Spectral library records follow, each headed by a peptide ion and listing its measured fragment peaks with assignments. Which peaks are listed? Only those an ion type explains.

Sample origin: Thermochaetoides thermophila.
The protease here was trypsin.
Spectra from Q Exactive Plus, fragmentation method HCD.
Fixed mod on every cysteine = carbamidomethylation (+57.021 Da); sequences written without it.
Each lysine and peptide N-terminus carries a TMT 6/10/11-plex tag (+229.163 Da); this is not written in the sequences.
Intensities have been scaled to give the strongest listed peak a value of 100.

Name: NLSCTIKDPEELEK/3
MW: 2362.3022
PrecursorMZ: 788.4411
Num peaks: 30
230.170 19 tag ion
344.212 6 b1
376.274 10 y1
429.301 3 a2
457.296 5 b2
505.316 5 y2
544.327 3 b3
618.401 6 y3
638.377 7 b7^2
687.377 5 b8-NH3^2
695.890 100 b8^2
704.358 2 b4
723.419 3 y8^2
747.444 6 y4
782.436 8 precursor-H2O^3
782.769 13 precursor-NH3^3
805.406 4 b5
808.937 5 b10^2
859.460 2 y5-NH3
873.460 7 b11^2
876.490 2 y5
910.493 3 y11^2
918.492 4 b6
930.003 3 b12^2
954.009 7 y12^2
973.538 64 y6
994.523 5 b13^2
1010.552 5 y13^2
1088.563 6 y7
1390.776 3 b8
Chance of being right: 0.99

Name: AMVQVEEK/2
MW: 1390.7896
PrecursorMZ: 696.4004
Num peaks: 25
230.170 100 tag ion
273.212 22 a1
301.206 59 b1
376.275 66 y1
404.252 16 a2
432.247 76 b2
503.321 16 a3
505.317 42 y2
531.315 63 b3
631.376 9 a4
634.360 52 y3
659.374 79 b4
687.397 17 precursor-H2O^2
687.892 31 precursor-NH3^2
730.446 7 a5
733.428 51 y4
758.441 36 b5
843.474 11 y5-H2O
844.462 13 y5-NH3
861.487 56 y5
887.485 43 b6
960.555 46 y6
988.531 6 a7
1016.527 30 b7
1091.595 46 y7
Chance of being right: 0.99

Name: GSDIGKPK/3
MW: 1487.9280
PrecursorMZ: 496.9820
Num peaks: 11
230.170 69 tag ion
376.274 21 y1
444.306 11 y4^2
473.327 85 y2
489.250 79 b3
490.980 12 precursor-H2O^3
500.848 100 y5^2
508.809 50 b6^2
558.363 9 y6^2
601.880 10 y7^2
602.334 9 b4
Chance of being right: 0.99

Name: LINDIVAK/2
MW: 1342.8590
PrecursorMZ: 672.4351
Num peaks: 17
230.169 100 tag ion
315.258 33 a1
343.253 60 b1
376.274 39 y1
428.344 3 a2
430.284 31 y2-NH3
447.311 38 y2
456.337 34 b2
542.387 4 a3
546.380 31 y3
663.433 9 precursor-H2O^2
770.495 11 a5
798.491 31 b5
888.534 39 y6
897.560 21 b6
968.598 13 b7
1001.617 55 y7
Chance of being right: 0.90

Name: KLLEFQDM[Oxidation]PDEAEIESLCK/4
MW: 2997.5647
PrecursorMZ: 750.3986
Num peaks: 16
102.055 11 E immonium
120.080 13 F immonium
230.169 45 tag ion
376.275 100 y1
536.305 45 y2
649.390 12 y3
666.898 37 b7^2
736.422 27 y4
740.416 48 b8^2
846.453 14 b10^2
865.462 23 y5
910.977 13 b11^2
911.476 16 b11^2+i
946.490 10 b12^2
978.549 10 y6
1011.018 28 b13^2
Chance of being right: 0.99